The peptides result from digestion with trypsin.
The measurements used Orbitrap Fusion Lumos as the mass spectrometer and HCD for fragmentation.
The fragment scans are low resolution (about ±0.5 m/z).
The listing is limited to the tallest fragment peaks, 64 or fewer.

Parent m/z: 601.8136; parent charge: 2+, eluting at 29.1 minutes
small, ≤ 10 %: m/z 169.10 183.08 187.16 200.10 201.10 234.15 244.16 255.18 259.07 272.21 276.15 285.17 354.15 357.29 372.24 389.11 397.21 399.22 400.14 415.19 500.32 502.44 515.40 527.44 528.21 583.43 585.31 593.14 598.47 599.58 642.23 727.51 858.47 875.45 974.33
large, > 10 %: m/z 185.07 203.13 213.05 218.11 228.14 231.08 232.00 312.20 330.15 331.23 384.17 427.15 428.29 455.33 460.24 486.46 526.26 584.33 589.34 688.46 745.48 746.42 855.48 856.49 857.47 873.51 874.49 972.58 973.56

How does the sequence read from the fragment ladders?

The precursor at m/z 601.8136, charge 2+, has a neutral mass of 1201.613 Da.

Take water plus a proton (19.018) as the start and read the y series from the C-terminus:
y2 218.11: +199.09 = a mass that would fit A + K/Q
y3 331.23: +113.12 = L/I
y4 460.24: +129.01 = E
y5 589.34: +129.10 = E
y6 688.46: +99.12 = V
y7 745.48: +57.02 = G
y8 873.51: +128.03 = K/Q
y9 972.58: +99.07 = V
Intact peptide (MH+) less the final y ion: 230.04 = a mass that would fit D + D, or E + T, or M + V

Start at 1.007 (a proton) and follow the b series from the N-terminus:
b2 231.08: +230.07 = a mass that would fit D + D, or E + T, or M + V
b3 330.15: +99.07 = V
b5 515.40: +185.25 = a mass that would fit A + N, or G + K/Q

Reading, N- to C-terminus: <230.07>V(K/Q)GVEEL<199.09> (unresolved stretches are given as masses). Read L as L or I.

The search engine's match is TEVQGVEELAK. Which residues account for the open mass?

TE weighs 230.090, for the gap of 230.07.
AK weighs 199.132, for the gap of 199.09.
The peptide's calculated mass is 1201.619 Da.

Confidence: 90%
Peaks accounted for: {"200.10": "y2-H2O", "203.13": "a2", "213.05": "b2-H2O", "218.11": "y2", "231.08": "b2", "312.20": "b3-H2O", "330.15": "b3", "331.23": "y3", "460.24": "y4", "515.40": "b5", "589.34": "y5", "688.46": "y6", "727.51": "y7-H2O", "745.48": "y7", "746.42": "y7 iso1", "855.48": "y8-H2O", "856.49": "y8-NH3", "857.47": "y8-NH3 iso1", "873.51": "y8", "874.49": "y8 iso1", "972.58": "y9", "973.56": "y9 iso1"}